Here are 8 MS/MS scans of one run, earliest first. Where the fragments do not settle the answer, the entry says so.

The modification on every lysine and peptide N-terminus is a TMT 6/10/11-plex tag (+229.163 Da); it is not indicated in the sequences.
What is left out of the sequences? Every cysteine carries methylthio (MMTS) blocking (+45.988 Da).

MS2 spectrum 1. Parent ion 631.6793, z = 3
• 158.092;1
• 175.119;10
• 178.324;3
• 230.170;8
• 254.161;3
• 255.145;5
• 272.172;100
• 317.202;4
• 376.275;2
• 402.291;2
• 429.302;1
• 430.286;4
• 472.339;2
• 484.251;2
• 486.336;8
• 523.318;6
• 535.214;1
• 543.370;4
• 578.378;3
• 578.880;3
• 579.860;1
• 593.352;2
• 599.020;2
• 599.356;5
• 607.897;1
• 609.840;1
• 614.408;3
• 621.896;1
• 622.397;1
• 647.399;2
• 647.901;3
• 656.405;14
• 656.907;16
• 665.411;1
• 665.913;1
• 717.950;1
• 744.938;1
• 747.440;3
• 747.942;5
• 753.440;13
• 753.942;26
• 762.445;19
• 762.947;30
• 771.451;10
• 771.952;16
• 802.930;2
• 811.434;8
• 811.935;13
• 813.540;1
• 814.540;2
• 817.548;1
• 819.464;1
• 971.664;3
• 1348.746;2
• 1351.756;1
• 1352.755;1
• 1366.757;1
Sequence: SILAKPSSS(+79.97)PDPR
Confidence: good
Lower-ranked matches: none
Protein: Death-inducer obliterator 1 (Dido1, Q8C9B9)
Ions assigned:
• 158.092;1 (y1-NH3)
• 175.119;10 (y1)
• 178.324;3 (n/a)
• 230.170;8 (whole tag)
• 254.161;3 (y2-H2O)
• 255.145;5 (y2-NH3)
• 272.172;100 (y2)
• 317.202;4 (b1)
• 376.275;2 (n/a)
• 402.291;2 (a2)
• 429.302;1 (internal-AK)
• 430.286;4 (b2)
• 472.339;2 (n/a)
• 484.251;2 (y4)
• 486.336;8 (b5++)
• 523.318;6 (n/a)
• 535.214;1 (n/a)
• 543.370;4 (b3)
• 578.378;3 (b7++)
• 578.880;3 (b7++ 13C)
• 579.860;1 (n/a)
• 593.352;2 (n/a)
• 599.020;2 (parent-H3PO4+++)
• 599.356;5 (n/a)
• 607.897;1 (n/a)
• 609.840;1 (n/a)
• 614.408;3 (b4)
• 621.896;1 (b8++)
• 622.397;1 (b8++ 13C)
• 647.399;2 (n/a)
• 647.901;3 (n/a)
• 656.405;14 (b9-H3PO4++)
• 656.907;16 (b9-H3PO4++ 13C)
• 665.411;1 (n/a)
• 665.913;1 (n/a)
• 717.950;1 (n/a)
• 744.938;1 (n/a)
• 747.440;3 (n/a)
• 747.942;5 (n/a)
• 753.440;13 (n/a)
• 753.942;26 (n/a)
• 762.445;19 (b11-H3PO4++)
• 762.947;30 (b11-H3PO4++ 13C)
• 771.451;10 (n/a)
• 771.952;16 (n/a)
• 802.930;2 (n/a)
• 811.434;8 (b11++)
• 811.935;13 (b11++ 13C)
• 813.540;1 (n/a)
• 814.540;2 (n/a)
• 817.548;1 (n/a)
• 819.464;1 (n/a)
• 971.664;3 (b5)
• 1348.746;2 (n/a)
• 1351.756;1 (n/a)
• 1352.755;1 (n/a)
• 1366.757;1 (n/a)

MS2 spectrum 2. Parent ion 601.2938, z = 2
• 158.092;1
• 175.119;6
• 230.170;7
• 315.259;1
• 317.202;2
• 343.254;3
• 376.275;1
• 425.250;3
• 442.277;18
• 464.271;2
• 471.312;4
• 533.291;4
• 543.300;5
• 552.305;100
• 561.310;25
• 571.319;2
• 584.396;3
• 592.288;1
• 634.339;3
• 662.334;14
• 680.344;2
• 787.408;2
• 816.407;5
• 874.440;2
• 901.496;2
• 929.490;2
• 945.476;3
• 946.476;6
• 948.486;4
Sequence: SFS(+79.97)EPLGR
Confidence: firm
Lower-ranked matches: none
Protein: Myeloid leukemia factor 1 (Mlf1, Q9QWV4)
Ions assigned:
• 158.092;1 (y1-NH3)
• 175.119;6 (y1)
• 230.170;7 (whole tag)
• 315.259;1 (n/a)
• 317.202;2 (b1)
• 343.254;3 (n/a)
• 376.275;1 (n/a)
• 425.250;3 (y4-NH3)
• 442.277;18 (y4)
• 464.271;2 (b2)
• 471.312;4 (n/a)
• 533.291;4 (b3-H3PO4)
• 543.300;5 (n/a)
• 552.305;100 (parent-H3PO4++)
• 561.310;25 (n/a)
• 571.319;2 (y5)
• 584.396;3 (n/a)
• 592.288;1 (parent-H2O++)
• 634.339;3 (n/a)
• 662.334;14 (b4-H3PO4)
• 680.344;2 (n/a)
• 787.408;2 (y7-H3PO4)
• 816.407;5 (n/a)
• 874.440;2 (n/a)
• 901.496;2 (n/a)
• 929.490;2 (b7-H3PO4)
• 945.476;3 (n/a)
• 946.476;6 (n/a)
• 948.486;4 (n/a)

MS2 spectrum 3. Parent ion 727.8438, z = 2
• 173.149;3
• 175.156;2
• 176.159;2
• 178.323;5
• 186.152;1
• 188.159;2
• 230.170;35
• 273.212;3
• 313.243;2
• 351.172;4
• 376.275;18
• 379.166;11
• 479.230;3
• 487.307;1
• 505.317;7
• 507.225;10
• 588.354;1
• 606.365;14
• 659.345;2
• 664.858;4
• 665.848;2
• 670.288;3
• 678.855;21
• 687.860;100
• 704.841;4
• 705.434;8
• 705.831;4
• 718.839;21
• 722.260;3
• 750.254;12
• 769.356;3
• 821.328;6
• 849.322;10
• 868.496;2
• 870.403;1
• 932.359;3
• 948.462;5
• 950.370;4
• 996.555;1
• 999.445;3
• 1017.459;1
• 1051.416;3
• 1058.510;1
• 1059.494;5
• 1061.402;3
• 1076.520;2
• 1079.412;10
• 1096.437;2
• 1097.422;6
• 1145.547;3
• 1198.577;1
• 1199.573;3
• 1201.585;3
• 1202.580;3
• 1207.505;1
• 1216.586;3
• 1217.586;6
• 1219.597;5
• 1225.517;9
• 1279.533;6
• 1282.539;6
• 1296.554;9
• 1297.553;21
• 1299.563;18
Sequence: CQY(+79.97)VTEK
Confidence: firm
Lower-ranked matches: none
Ions assigned:
• 173.149;3 (n/a)
• 175.156;2 (n/a)
• 176.159;2 (n/a)
• 178.323;5 (n/a)
• 186.152;1 (n/a)
• 188.159;2 (n/a)
• 230.170;35 (whole tag)
• 273.212;3 (n/a)
• 313.243;2 (n/a)
• 351.172;4 (a1)
• 376.275;18 (y1)
• 379.166;11 (b1)
• 479.230;3 (a2)
• 487.307;1 (y2-H2O)
• 505.317;7 (y2)
• 507.225;10 (b2)
• 588.354;1 (y3-H2O)
• 606.365;14 (y3)
• 659.345;2 (n/a)
• 664.858;4 (n/a)
• 665.848;2 (n/a)
• 670.288;3 (n/a)
• 678.855;21 (parent-H3PO4++)
• 687.860;100 (n/a)
• 704.841;4 (n/a)
• 705.434;8 (y4)
• 705.831;4 (n/a)
• 718.839;21 (parent-H2O++)
• 722.260;3 (a3)
• 750.254;12 (b3)
• 769.356;3 (n/a)
• 821.328;6 (a4)
• 849.322;10 (b4)
• 868.496;2 (n/a)
• 870.403;1 (n/a)
• 932.359;3 (b5-H2O)
• 948.462;5 (y5)
• 950.370;4 (b5)
• 996.555;1 (n/a)
• 999.445;3 (n/a)
• 1017.459;1 (n/a)
• 1051.416;3 (a6)
• 1058.510;1 (y6-H2O)
• 1059.494;5 (y6-NH3)
• 1061.402;3 (b6-H2O)
• 1076.520;2 (y6)
• 1079.412;10 (b6)
• 1096.437;2 (n/a)
• 1097.422;6 (n/a)
• 1145.547;3 (n/a)
• 1198.577;1 (n/a)
• 1199.573;3 (n/a)
• 1201.585;3 (n/a)
• 1202.580;3 (n/a)
• 1207.505;1 (n/a)
• 1216.586;3 (n/a)
• 1217.586;6 (n/a)
• 1219.597;5 (n/a)
• 1225.517;9 (n/a)
• 1279.533;6 (n/a)
• 1282.539;6 (n/a)
• 1296.554;9 (n/a)
• 1297.553;21 (n/a)
• 1299.563;18 (n/a)

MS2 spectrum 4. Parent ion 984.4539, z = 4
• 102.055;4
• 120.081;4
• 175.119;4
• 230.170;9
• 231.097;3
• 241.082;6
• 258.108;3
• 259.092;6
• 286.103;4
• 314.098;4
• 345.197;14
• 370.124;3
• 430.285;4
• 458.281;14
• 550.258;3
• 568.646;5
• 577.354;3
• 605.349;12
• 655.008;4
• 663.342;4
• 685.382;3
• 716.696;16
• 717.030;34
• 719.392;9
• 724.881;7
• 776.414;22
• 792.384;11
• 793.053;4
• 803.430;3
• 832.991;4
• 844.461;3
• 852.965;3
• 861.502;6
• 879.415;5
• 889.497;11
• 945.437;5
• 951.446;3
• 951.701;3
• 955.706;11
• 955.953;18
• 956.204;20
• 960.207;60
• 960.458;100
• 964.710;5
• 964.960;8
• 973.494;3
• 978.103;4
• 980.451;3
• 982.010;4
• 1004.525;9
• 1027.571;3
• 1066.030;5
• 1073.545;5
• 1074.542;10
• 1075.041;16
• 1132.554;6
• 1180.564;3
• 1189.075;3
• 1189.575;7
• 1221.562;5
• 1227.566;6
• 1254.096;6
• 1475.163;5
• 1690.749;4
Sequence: DLFNGLDS(+79.97)EEENDGEEEVRPSKDEIGSSSGR
Confidence: firm
Lower-ranked matches: none
Protein: LysM and putative peptidoglycan-binding domain-containing protein 1 (Lysmd1, Q9D0E3)
Ions assigned:
• 102.055;4 (imm(E))
• 120.081;4 (imm(F))
• 175.119;4 (y1)
• 230.170;9 (whole tag)
• 231.097;3 (n/a)
• 241.082;6 (n/a)
• 258.108;3 (n/a)
• 259.092;6 (n/a)
• 286.103;4 (n/a)
• 314.098;4 (n/a)
• 345.197;14 (b1)
• 370.124;3 (n/a)
• 430.285;4 (a2)
• 458.281;14 (b2)
• 550.258;3 (y6)
• 568.646;5 (y14+++)
• 577.354;3 (a3)
• 605.349;12 (b3)
• 655.008;4 (n/a)
• 663.342;4 (y7)
• 685.382;3 (n/a)
• 716.696;16 (y18+++)
• 717.030;34 (y18+++ 13C)
• 719.392;9 (b4)
• 724.881;7 (y12++)
• 776.414;22 (b5)
• 792.384;11 (y8)
• 793.053;4 (y20+++)
• 803.430;3 (n/a)
• 832.991;4 (n/a)
• 844.461;3 (n/a)
• 852.965;3 (n/a)
• 861.502;6 (a6)
• 879.415;5 (n/a)
• 889.497;11 (b6)
• 945.437;5 (n/a)
• 951.446;3 (n/a)
• 951.701;3 (n/a)
• 955.706;11 (n/a)
• 955.953;18 (n/a)
• 956.204;20 (n/a)
• 960.207;60 (n/a)
• 960.458;100 (n/a)
• 964.710;5 (n/a)
• 964.960;8 (n/a)
• 973.494;3 (n/a)
• 978.103;4 (n/a)
• 980.451;3 (n/a)
• 982.010;4 (n/a)
• 1004.525;9 (b7)
• 1027.571;3 (n/a)
• 1066.030;5 (y18-NH3++)
• 1073.545;5 (b8-H3PO4)
• 1074.542;10 (y18++)
• 1075.041;16 (y18++ 13C)
• 1132.554;6 (n/a)
• 1180.564;3 (y20-NH3++)
• 1189.075;3 (y20++)
• 1189.575;7 (y20++ 13C)
• 1221.562;5 (n/a)
• 1227.566;6 (n/a)
• 1254.096;6 (n/a)
• 1475.163;5 (n/a)
• 1690.749;4 (n/a)

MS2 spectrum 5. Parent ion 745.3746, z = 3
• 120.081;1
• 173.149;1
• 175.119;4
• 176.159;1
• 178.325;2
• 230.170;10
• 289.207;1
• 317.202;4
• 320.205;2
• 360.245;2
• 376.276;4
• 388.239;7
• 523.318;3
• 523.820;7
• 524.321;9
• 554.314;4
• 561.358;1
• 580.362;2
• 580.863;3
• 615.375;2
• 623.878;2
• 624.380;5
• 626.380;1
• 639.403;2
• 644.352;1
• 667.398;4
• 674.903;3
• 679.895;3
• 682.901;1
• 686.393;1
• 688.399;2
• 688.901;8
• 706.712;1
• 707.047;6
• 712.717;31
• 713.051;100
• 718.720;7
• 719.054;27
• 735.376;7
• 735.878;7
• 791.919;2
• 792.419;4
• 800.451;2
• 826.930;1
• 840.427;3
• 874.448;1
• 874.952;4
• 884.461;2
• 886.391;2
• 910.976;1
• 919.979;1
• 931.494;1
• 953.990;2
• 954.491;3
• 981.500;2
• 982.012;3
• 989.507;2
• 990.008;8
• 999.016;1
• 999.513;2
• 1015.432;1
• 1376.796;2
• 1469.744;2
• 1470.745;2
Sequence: SAPS(+79.97)IPKENFSCLTR
Confidence: firm
Lower-ranked matches: none
Protein: Malate dehydrogenase, cytoplasmic (Mdh1, P14152)
Ions assigned:
• 120.081;1 (imm(F))
• 173.149;1 (n/a)
• 175.119;4 (y1)
• 176.159;1 (n/a)
• 178.325;2 (n/a)
• 230.170;10 (whole tag)
• 289.207;1 (a1)
• 317.202;4 (b1)
• 320.205;2 (n/a)
• 360.245;2 (a2)
• 376.276;4 (n/a)
• 388.239;7 (b2)
• 523.318;3 (n/a)
• 523.820;7 (n/a)
• 524.321;9 (n/a)
• 554.314;4 (b4-H3PO4)
• 561.358;1 (b7-H3PO4++)
• 580.362;2 (n/a)
• 580.863;3 (n/a)
• 615.375;2 (n/a)
• 623.878;2 (n/a)
• 624.380;5 (n/a)
• 626.380;1 (n/a)
• 639.403;2 (n/a)
• 644.352;1 (n/a)
• 667.398;4 (b5-H3PO4)
• 674.903;3 (n/a)
• 679.895;3 (n/a)
• 682.901;1 (b9-H3PO4++)
• 686.393;1 (n/a)
• 688.399;2 (n/a)
• 688.901;8 (n/a)
• 706.712;1 (n/a)
• 707.047;6 (n/a)
• 712.717;31 (parent-H3PO4+++)
• 713.051;100 (n/a)
• 718.720;7 (n/a)
• 719.054;27 (n/a)
• 735.376;7 (y10++)
• 735.878;7 (y10++ 13C)
• 791.919;2 (y11++)
• 792.419;4 (y11++ 13C)
• 800.451;2 (n/a)
• 826.930;1 (n/a)
• 840.427;3 (b11-NH3++)
• 874.448;1 (b12-H3PO4++)
• 874.952;4 (y13-H3PO4++)
• 884.461;2 (n/a)
• 886.391;2 (y7)
• 910.976;1 (n/a)
• 919.979;1 (n/a)
• 931.494;1 (n/a)
• 953.990;2 (n/a)
• 954.491;3 (n/a)
• 981.500;2 (n/a)
• 982.012;3 (n/a)
• 989.507;2 (n/a)
• 990.008;8 (n/a)
• 999.016;1 (n/a)
• 999.513;2 (n/a)
• 1015.432;1 (y8)
• 1376.796;2 (n/a)
• 1469.744;2 (y10)
• 1470.745;2 (y10 13C)

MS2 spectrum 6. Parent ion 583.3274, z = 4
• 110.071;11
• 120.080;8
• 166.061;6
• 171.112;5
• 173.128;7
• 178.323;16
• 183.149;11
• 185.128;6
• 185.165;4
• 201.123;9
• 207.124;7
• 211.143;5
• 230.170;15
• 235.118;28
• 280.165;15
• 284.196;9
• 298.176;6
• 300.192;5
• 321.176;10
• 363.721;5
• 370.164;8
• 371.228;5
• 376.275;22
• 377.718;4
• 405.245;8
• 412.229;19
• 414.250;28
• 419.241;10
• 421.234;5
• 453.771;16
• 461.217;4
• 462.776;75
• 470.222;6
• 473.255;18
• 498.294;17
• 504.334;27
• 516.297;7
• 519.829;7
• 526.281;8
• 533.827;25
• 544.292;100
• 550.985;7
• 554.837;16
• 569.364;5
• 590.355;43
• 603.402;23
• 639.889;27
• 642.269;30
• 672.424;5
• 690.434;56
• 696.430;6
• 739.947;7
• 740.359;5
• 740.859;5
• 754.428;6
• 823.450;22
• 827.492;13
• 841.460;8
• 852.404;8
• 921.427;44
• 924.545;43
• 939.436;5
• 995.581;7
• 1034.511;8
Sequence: SS(+79.97)SAPLSLVALAPHSVQK
Confidence: speculative
Lower-ranked matches: SSS(+79.97)APLSLVALAPHSVQK [speculative]; S(+79.97)SSAPLSLVALAPHSVQK [speculative]
Protein: Nascent polypeptide-associated complex subunit alpha, muscle-specific form (Naca, P70670)
Ions assigned for the first candidate:
• 110.071;11 (imm(H))
• 120.080;8 (n/a)
• 166.061;6 (n/a)
• 171.112;5 (internal-VA)
• 173.128;7 (internal-LS-CO)
• 178.323;16 (n/a)
• 183.149;11 (internal-PL-CO)
• 185.128;6 (internal-AL)
• 185.165;4 (n/a)
• 201.123;9 (internal-LS)
• 207.124;7 (internal-PH-CO)
• 211.143;5 (internal-PL)
• 230.170;15 (whole tag)
• 235.118;28 (internal-PH)
• 280.165;15 (internal-PLS-H2O)
• 284.196;9 (internal-LVA)
• 298.176;6 (internal-PLS)
• 300.192;5 (internal-SLV)
• 321.176;10 (n/a)
• 363.721;5 (n/a)
• 370.164;8 (n/a)
• 371.228;5 (internal-SLVA)
• 376.275;22 (y1)
• 377.718;4 (n/a)
• 405.245;8 (y5-H2O++)
• 412.229;19 (n/a)
• 414.250;28 (y5++)
• 419.241;10 (internal-LAPH)
• 421.234;5 (n/a)
• 453.771;16 (y6-H2O++)
• 461.217;4 (n/a)
• 462.776;75 (y6++)
• 470.222;6 (n/a)
• 473.255;18 (b3-H3PO4)
• 498.294;17 (y7++)
• 504.334;27 (y2)
• 516.297;7 (n/a)
• 519.829;7 (n/a)
• 526.281;8 (n/a)
• 533.827;25 (n/a)
• 544.292;100 (b4-H3PO4)
• 550.985;7 (n/a)
• 554.837;16 (y8++)
• 569.364;5 (n/a)
• 590.355;43 (y9++)
• 603.402;23 (y3)
• 639.889;27 (y10++)
• 642.269;30 (b4)
• 672.424;5 (y4-H2O)
• 690.434;56 (y4)
• 696.430;6 (y11++)
• 739.947;7 (y12++)
• 740.359;5 (n/a)
• 740.859;5 (n/a)
• 754.428;6 (b6-H3PO4)
• 823.450;22 (n/a)
• 827.492;13 (y5)
• 841.460;8 (b7-H3PO4)
• 852.404;8 (b6)
• 921.427;44 (b7-H2O)
• 924.545;43 (y6)
• 939.436;5 (b7)
• 995.581;7 (y7)
• 1034.511;8 (b8-H2O)

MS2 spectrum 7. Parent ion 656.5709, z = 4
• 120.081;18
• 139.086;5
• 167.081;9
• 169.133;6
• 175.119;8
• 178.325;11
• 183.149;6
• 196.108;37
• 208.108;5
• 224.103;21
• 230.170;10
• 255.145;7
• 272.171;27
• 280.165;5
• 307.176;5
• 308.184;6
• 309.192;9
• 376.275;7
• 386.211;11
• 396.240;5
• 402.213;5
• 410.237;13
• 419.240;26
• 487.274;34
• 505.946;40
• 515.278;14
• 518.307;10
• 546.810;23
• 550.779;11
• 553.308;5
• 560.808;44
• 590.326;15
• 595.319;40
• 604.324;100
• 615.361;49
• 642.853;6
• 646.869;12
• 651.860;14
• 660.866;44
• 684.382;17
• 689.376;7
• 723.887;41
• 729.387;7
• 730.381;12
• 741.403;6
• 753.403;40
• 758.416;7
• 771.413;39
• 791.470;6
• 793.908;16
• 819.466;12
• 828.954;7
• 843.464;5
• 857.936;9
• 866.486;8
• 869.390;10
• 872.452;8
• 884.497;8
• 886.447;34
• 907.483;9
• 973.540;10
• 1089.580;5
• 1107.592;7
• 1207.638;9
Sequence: RTFGGAPGFSLGS(+79.97)PLSS(+79.97)PVFPR
Confidence: good
Lower-ranked matches: none
Protein: Desmin (Des, P31001)
Ions assigned:
• 120.081;18 (imm(F))
• 139.086;5 (n/a)
• 167.081;9 (n/a)
• 169.133;6 (n/a)
• 175.119;8 (y1)
• 178.325;11 (n/a)
• 183.149;6 (n/a)
• 196.108;37 (n/a)
• 208.108;5 (n/a)
• 224.103;21 (n/a)
• 230.170;10 (whole tag)
• 255.145;7 (y2-NH3)
• 272.171;27 (y2)
• 280.165;5 (n/a)
• 307.176;5 (n/a)
• 308.184;6 (y5++)
• 309.192;9 (n/a)
• 376.275;7 (n/a)
• 386.211;11 (y7-H3PO4++)
• 396.240;5 (n/a)
• 402.213;5 (y3-NH3)
• 410.237;13 (b6++)
• 419.240;26 (y3)
• 487.274;34 (b8++)
• 505.946;40 (n/a)
• 515.278;14 (n/a)
• 518.307;10 (y4)
• 546.810;23 (n/a)
• 550.779;11 (n/a)
• 553.308;5 (n/a)
• 560.808;44 (b9++)
• 590.326;15 (n/a)
• 595.319;40 (b10-H2O++)
• 604.324;100 (b10++)
• 615.361;49 (y5)
• 642.853;6 (n/a)
• 646.869;12 (n/a)
• 651.860;14 (b11-H2O++)
• 660.866;44 (b11++)
• 684.382;17 (y6-H3PO4)
• 689.376;7 (b12++)
• 723.887;41 (b13-H3PO4++)
• 729.387;7 (n/a)
• 730.381;12 (n/a)
• 741.403;6 (n/a)
• 753.403;40 (n/a)
• 758.416;7 (n/a)
• 771.413;39 (y7-H3PO4)
• 791.470;6 (a6)
• 793.908;16 (n/a)
• 819.466;12 (b6)
• 828.954;7 (b15-H3PO4++)
• 843.464;5 (n/a)
• 857.936;9 (n/a)
• 866.486;8 (n/a)
• 869.390;10 (y7)
• 872.452;8 (n/a)
• 884.497;8 (y8-H3PO4)
• 886.447;34 (n/a)
• 907.483;9 (n/a)
• 973.540;10 (b8)
• 1089.580;5 (n/a)
• 1107.592;7 (n/a)
• 1207.638;9 (b10)

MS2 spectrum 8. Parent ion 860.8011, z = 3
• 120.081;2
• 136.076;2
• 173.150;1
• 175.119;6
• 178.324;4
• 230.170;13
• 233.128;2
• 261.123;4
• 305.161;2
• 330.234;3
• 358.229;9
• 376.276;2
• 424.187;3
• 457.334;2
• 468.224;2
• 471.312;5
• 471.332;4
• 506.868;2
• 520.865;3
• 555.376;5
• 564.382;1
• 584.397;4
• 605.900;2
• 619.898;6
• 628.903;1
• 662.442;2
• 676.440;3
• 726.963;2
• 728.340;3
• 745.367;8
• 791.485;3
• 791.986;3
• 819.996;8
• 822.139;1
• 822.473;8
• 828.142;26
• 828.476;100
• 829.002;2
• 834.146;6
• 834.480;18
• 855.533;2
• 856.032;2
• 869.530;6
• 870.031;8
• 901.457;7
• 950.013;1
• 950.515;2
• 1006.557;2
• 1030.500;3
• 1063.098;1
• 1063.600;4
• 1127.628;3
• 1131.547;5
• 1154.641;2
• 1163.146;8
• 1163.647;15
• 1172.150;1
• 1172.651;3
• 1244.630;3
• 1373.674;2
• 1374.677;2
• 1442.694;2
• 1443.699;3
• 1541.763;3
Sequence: QILKVS(+79.97)ELTEGVPYYFR
Confidence: firm
Lower-ranked matches: none
Protein: Titin (Ttn, A2ASS6)
Ions assigned:
• 120.081;2 (imm(F))
• 136.076;2 (imm(Y))
• 173.150;1 (n/a)
• 175.119;6 (y1)
• 178.324;4 (n/a)
• 230.170;13 (whole tag)
• 233.128;2 (n/a)
• 261.123;4 (n/a)
• 305.161;2 (y2-NH3)
• 330.234;3 (a1)
• 358.229;9 (b1)
• 376.276;2 (n/a)
• 424.187;3 (internal-PYY)
• 457.334;2 (n/a)
• 468.224;2 (y3-NH3)
• 471.312;5 (b2)
• 471.332;4 (b4++)
• 506.868;2 (n/a)
• 520.865;3 (b5++)
• 555.376;5 (b6-H3PO4++)
• 564.382;1 (n/a)
• 584.397;4 (b3)
• 605.900;2 (n/a)
• 619.898;6 (b7-H3PO4++)
• 628.903;1 (n/a)
• 662.442;2 (n/a)
• 676.440;3 (b8-H3PO4++)
• 726.963;2 (b9-H3PO4++)
• 728.340;3 (y5-NH3)
• 745.367;8 (y5)
• 791.485;3 (b10-H3PO4++)
• 791.986;3 (b10-H3PO4++ 13C)
• 819.996;8 (b11-H3PO4++)
• 822.139;1 (n/a)
• 822.473;8 (n/a)
• 828.142;26 (parent-H3PO4+++)
• 828.476;100 (n/a)
• 829.002;2 (n/a)
• 834.146;6 (n/a)
• 834.480;18 (n/a)
• 855.533;2 (n/a)
• 856.032;2 (n/a)
• 869.530;6 (b12-H3PO4++)
• 870.031;8 (b12-H3PO4++ 13C)
• 901.457;7 (y7)
• 950.013;1 (y14-H3PO4++)
• 950.515;2 (y14-H3PO4++ 13C)
• 1006.557;2 (y15-H3PO4++)
• 1030.500;3 (y8)
• 1063.098;1 (y16-H3PO4++)
• 1063.600;4 (n/a)
• 1127.628;3 (n/a)
• 1131.547;5 (y9)
• 1154.641;2 (n/a)
• 1163.146;8 (n/a)
• 1163.647;15 (n/a)
• 1172.150;1 (n/a)
• 1172.651;3 (n/a)
• 1244.630;3 (y10)
• 1373.674;2 (y11)
• 1374.677;2 (y11 13C)
• 1442.694;2 (y12-H3PO4)
• 1443.699;3 (y12-H3PO4 13C)
• 1541.763;3 (y13-H3PO4)

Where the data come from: The sample comes from Mus musculus. Conditions of this sample: strain: C57BL/6J; material: quadriceps muscle; extract: TiO2 phosphopeptide enrichment (acetyl-lysine flow-through); sex: female; mixed groups: young, aged, aged + Corylin, pooled reference. The digestion used trypsin. Instrument: Orbitrap Fusion Lumos.